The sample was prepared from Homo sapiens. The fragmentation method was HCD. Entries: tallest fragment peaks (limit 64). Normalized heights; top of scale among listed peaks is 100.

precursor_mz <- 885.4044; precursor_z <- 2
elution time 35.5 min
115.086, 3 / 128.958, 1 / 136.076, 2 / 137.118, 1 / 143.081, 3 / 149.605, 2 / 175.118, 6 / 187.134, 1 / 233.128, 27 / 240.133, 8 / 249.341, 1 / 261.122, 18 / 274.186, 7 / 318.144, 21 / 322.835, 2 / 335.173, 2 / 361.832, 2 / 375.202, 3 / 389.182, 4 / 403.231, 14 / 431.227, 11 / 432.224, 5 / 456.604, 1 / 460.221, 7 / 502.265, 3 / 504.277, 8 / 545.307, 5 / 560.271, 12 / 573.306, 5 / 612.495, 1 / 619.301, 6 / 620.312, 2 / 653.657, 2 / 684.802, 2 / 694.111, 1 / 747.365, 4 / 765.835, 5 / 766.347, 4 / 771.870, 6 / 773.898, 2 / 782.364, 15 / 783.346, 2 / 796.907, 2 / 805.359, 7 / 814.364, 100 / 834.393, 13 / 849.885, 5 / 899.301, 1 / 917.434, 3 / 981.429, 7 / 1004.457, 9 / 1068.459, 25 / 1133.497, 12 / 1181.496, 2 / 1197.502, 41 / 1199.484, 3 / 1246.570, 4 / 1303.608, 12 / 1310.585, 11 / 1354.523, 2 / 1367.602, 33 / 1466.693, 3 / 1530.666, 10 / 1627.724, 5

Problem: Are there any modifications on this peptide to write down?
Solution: Yes. The peptide carries the following: oxidation on M9.

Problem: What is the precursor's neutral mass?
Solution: Subtract 1.00728 from the m/z and multiply the result by 2: 1768.794 Da.

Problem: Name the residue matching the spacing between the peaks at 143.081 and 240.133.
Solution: That is a gap of 97.052, so it matches proline (P) (residue mass 97.053).

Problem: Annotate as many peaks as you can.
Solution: 175.118 = y1 +R, 274.186 = y2 +V, 403.231 = y3 +E, 504.277 = y4 +T, 619.301 = y5 +D, 747.365 = y6 +Q, 834.393 = y7 +S, 981.429 = y8 +M(ox), 1068.459 = y9 +S, 1197.502 = y10 +E, 1310.585 = y11 +I, 1530.666 = y13 +YG, 765.835 = y13^2, 1627.724 = y14 +P, 814.364 = y14^2, 849.885 = y15^2 +A, 143.081 = b2 +AA, 240.133 = b3 +P, 460.221 = b5 +YG, 573.306 = b6 +I, 917.434 = y8-CH4SO, 1004.457 = y9-CH4SO, 1303.608 = y12-CH4SO, 782.364 = y14-CH4SO^2, 805.359 = y14-H2O^2, 1133.497 = b11-H2O, 115.086 = a2, 432.224 = a5, 545.307 = a6, 233.128 = int(PY-CO), 261.122 = int(PY), 318.144 = int(PYG), 389.182 = int(APYG), 431.227 = int(PYGI), 560.271 = int(PYGIE), 136.076 = immonium Y

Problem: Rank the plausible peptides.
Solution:
1) AAPYGIESM(ox)SQDTEVR, probability 99%

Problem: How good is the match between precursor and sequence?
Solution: From the calculated m/z, 885.4042, an error of +0.3 ppm follows.

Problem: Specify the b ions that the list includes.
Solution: b2, b3, b5 and b6.

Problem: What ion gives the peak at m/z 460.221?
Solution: m/z 460.221 = b5; the first 5 residues (AAPYG), charge 1+.

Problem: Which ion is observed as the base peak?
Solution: You are looking at y14^2 at m/z 814.364, which corresponds to the last 14 residues (PYGIESMSQDTEVR), charge 2+.